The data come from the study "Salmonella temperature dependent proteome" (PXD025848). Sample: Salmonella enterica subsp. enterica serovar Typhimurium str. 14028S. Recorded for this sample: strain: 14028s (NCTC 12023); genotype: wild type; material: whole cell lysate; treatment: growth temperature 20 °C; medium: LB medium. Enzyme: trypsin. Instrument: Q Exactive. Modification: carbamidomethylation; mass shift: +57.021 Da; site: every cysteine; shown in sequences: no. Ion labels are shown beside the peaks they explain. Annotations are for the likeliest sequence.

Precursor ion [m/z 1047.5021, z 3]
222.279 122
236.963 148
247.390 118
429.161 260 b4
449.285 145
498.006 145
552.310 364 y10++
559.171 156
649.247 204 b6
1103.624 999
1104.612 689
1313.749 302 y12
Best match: [Gln->pyro-Glu]-QTTDYGFGQSTCVGIGGDPIPGSNFIDILK, 60%; or none of these, 40%